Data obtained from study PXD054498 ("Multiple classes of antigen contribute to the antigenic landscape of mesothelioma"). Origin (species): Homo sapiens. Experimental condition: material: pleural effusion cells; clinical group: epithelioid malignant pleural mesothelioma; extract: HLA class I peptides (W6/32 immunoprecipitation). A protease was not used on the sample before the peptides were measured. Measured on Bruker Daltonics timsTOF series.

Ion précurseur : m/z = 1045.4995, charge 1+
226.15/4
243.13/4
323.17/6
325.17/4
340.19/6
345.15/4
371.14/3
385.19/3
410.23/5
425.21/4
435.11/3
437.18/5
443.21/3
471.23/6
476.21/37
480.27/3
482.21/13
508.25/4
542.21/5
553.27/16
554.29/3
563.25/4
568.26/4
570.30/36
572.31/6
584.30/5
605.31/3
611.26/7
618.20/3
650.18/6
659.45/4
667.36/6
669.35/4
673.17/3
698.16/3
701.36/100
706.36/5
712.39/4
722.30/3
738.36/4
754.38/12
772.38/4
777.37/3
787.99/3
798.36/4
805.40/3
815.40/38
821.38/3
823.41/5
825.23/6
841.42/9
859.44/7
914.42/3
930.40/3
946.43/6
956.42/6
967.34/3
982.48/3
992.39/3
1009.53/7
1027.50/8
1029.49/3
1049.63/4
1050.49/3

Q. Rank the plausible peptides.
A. VMNPKPSSW
Match confidence: 0.99
Could also be: none found

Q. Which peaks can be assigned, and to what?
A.
y4	476.21
y6	701.36
y7	815.40
y8	946.43
b3	345.15
b5	570.30
b6	667.36
b7	754.38
b8	841.42
y7-NH3	798.36
b5-NH3	553.27
b8-H2O	823.41
precursor-H2O	1027.50
internal-PK	226.15
internal-NPK	340.19
internal-PKPS	410.23
internal-MNPK	471.23

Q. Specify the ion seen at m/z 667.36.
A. The signal at m/z 667.36 is annotated b6: the first 6 residues (VMNPKP), charge 1+.

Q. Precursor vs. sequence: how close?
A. Theoretical m/z 1045.5135; mass error -13.4 ppm.

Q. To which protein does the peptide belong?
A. WW domain-containing transcription regulator protein 1 (WWTR1, Q9GZV5), residues 35 to 43.

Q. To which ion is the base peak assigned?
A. The signal at m/z 701.36 is annotated y6: the last 6 residues (PKPSSW), charge 1+.